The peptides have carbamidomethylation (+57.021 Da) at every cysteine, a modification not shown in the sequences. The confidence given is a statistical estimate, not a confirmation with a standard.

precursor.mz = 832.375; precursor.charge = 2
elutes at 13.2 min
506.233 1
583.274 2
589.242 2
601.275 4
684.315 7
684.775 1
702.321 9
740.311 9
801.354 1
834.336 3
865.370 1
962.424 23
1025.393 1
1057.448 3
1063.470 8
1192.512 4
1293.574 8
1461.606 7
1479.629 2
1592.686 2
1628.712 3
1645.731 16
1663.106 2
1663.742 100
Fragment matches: y4 at 506.233 | y7 +EET at 865.370 | y8 +P at 962.424 | y9 +T at 1063.470 | y10 +E at 1192.512 | y11 +T at 1293.574 | y13 +GE at 1479.629 | y13++ at 740.311 | y14 +I at 1592.686 | b6 at 601.275 | b7 +T at 702.321 | b10 +PEE at 1057.448 | y13-H2O at 1461.606 | b6-H2O at 583.274 | b7-H2O at 684.315 | prec at 1663.742
Assignment: AIGETETPEETEETK 99%
Mods: none; Monoisotopic mass: 1662.7472 Da; Bond coverage: 9 of 14; From protein: Ribosome assembly protein 1 (PDIGIT_LOCUS14082, A0A9W4XWI1); Species: Periconia digitata; Precursor neutral mass: 1662.735 Da; Termini: one end was not made by the enzyme

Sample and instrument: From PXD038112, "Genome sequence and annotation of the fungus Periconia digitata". Taxonomy: Periconia digitata. Mycelium ground in liquid nitrogen, sequential Tris/NaCl/urea/guanidine extraction, reduction, alkylation, trypsin digestion, C18 cleanup; nanoUHPLC timsTOF Pro PASEF DDA, Aurora C18 column, 57 min gradient. Sample conditions: strain: Y3 (CNCM I-4278); material: mycelium. Protease used: trypsin. The instrument in this experiment was timsTOF Pro.